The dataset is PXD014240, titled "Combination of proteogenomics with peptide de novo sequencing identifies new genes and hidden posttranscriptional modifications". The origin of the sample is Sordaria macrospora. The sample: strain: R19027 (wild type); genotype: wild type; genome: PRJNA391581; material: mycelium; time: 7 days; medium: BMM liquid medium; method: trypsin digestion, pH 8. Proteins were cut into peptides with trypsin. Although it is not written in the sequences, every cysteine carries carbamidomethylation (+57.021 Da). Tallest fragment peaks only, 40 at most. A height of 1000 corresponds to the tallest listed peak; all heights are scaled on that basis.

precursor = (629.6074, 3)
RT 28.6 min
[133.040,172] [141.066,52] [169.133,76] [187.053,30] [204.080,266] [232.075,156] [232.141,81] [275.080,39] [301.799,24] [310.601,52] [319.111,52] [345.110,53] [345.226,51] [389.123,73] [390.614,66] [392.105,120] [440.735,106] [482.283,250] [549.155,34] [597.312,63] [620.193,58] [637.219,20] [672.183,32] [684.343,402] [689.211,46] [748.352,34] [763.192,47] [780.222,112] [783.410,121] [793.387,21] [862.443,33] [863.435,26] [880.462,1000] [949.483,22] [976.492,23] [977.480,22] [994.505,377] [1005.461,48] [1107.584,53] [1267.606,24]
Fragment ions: 204.08: a2 | 232.08: b2 | 232.14: y2 | 275.08: int NC | 345.23: y3 | 389.12: int CGGN | 392.11: b3 | 440.74: y8++ | 482.28: y4 | 597.31: y5 | 620.19: b6 | 684.34: y6 | 748.35: y14++ | 763.19: b7-NH3 | 780.22: b7 | 783.41: y7 | 862.44: y8-H2O | 863.44: y8-NH3 | 880.46: y8 | 976.49: y9-H2O | 977.48: y9-NH3 | 994.51: y9 | 1107.58: y10 | 1267.61: y11
Top candidate: CACGGNCLNPVSDHIGR - 99%
Precursor error: +1.2 ppm
From protein: Uncharacterized protein (SMACR_07978, A0A8S8ZTL5)
Protein's organism: Sordaria macrospora
Cleavage: one end was not made by the enzyme